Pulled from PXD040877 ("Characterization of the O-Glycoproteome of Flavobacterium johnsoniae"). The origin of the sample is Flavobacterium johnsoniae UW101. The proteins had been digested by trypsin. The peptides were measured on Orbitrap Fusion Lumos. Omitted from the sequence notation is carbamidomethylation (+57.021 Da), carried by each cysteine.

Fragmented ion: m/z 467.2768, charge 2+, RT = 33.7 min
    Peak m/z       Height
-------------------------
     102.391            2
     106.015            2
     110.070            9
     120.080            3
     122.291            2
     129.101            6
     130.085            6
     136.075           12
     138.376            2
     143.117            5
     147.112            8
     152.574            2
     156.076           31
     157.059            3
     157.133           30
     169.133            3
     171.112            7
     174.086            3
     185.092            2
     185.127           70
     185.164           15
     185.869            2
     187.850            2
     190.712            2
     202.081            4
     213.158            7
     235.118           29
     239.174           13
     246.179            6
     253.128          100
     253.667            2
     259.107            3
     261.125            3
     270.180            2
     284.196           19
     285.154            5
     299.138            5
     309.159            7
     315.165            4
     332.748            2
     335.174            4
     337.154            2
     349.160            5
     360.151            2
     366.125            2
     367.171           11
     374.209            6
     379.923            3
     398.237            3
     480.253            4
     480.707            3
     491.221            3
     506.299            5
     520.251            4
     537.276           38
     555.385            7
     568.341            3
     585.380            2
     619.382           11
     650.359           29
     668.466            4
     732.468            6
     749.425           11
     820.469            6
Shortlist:
- IAVLGLNPH (confidence 99%)
PTMs: none
Molecular formula: C43H72N12O11
Error: -5.7 ppm
Cleavages seen: 8 of 8
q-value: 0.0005
Protein match: 4-hydroxythreonine-4-phosphate dehydrogenase (Fjoh_0649, A5FM92)
Organism: Flavobacterium johnsoniae
Termini: one end was not made by the enzyme
Residues the ladder does not order: none
Peak assignments: 253.128 [y2], 185.127 [b2], 537.276 [y5], 156.076 [y1], 157.133 [a2], 235.118 [y2-18], 650.359 [y6], 284.196 [b3], 185.164 [VL-28 internal], 749.425 [y7], 367.171 [y3], 110.070 [imm(H)], 171.112 [AV internal], 213.158 [VL internal], 820.469 [y8], 143.117 [AV-28 internal], 349.160 [y3-18], 285.154 [GLN internal], 480.253 [y4], 520.251 [y5-17], 398.237 [LGLN internal], 270.180 [VLG internal]